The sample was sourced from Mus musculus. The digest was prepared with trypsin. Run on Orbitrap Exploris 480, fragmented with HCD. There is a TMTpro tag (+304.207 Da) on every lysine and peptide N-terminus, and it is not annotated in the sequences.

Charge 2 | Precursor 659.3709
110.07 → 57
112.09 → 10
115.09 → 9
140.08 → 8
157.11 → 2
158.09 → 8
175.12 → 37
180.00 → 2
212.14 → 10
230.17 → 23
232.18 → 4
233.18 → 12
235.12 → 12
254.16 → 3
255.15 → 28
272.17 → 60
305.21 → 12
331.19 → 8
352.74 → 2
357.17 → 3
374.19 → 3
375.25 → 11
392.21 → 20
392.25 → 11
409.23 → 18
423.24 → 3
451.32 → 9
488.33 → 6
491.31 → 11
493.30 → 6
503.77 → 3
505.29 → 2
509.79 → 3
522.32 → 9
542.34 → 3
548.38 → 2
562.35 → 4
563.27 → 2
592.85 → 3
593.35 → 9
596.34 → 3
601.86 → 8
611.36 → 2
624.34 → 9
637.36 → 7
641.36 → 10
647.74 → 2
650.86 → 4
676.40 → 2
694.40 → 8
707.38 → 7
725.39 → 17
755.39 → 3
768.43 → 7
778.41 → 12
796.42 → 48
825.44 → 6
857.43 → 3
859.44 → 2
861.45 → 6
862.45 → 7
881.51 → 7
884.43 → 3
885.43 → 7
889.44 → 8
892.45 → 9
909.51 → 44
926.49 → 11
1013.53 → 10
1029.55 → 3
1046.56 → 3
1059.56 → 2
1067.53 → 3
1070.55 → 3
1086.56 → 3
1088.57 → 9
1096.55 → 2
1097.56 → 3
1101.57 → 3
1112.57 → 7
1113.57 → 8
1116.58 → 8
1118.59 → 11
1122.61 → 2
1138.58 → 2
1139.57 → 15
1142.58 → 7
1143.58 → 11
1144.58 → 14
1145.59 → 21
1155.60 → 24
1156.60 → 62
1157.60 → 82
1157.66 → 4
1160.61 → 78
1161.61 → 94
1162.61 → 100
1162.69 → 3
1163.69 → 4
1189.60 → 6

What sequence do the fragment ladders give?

Precursor m/z 659.3709 at 2+ works out to 1316.727 Da neutral mass.

The y series goes from the C-terminus, and its starting value is water plus a proton (19.018):
y1 175.12: +156.10 = R
y2 272.17: +97.05 = P
y3 409.23: +137.06 = H
y4 522.32: +113.09 = L/I
y5 593.35: +71.03 = A
y6 694.40: +101.05 = T
y7 825.44: +131.04 = M
y8 926.49: +101.05 = T
Between the last y ion and the whole peptide (MH+): 391.24 = S with the terminal +304.21

b fragments, read from the N-terminus, starting with one proton (1.007):
b1 392.25: +391.24 = S with the terminal +304.21
b2 493.30: +101.05 = T
b3 624.34: +131.04 = M
b4 725.39: +101.05 = T
b5 796.42: +71.03 = A
b6 909.51: +113.09 = L/I
b7 1046.56: +137.05 = H
From the end of the b ladder to the whole peptide (MH+, less water): 253.16 = maybe P + R; order not shown

The matching sequence is STMTALHPR, which has a calculated mass of 1316.720 Da. The mass differences alone cannot distinguish L from I.

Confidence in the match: 99%
Peak identities: 110.07 [imm(H)], 112.09 [imm(R-NH3)], 157.11 [y1-H2O], 158.09 [y1-NH3], 175.12 [y1], 254.16 [y2-H2O], 255.15 [y2-NH3], 272.17 [y2], 305.21 [whole tag], 392.21 [y3-NH3], 392.25 [b1], 409.23 [y3], 423.24 [TALH internal], 493.30 [b2], 505.29 [y4-NH3], 522.32 [y4], 593.35 [y5], 596.34 [a3], 624.34 [b3], 650.86 [p-NH3++], 676.40 [y6-H2O], 694.40 [y6], 707.38 [b4-H2O], 725.39 [b4], 768.43 [a5], 778.41 [b5-H2O], 796.42 [b5], 825.44 [y7], 881.51 [a6], 909.51 [b6], 926.49 [y8], 1046.56 [b7]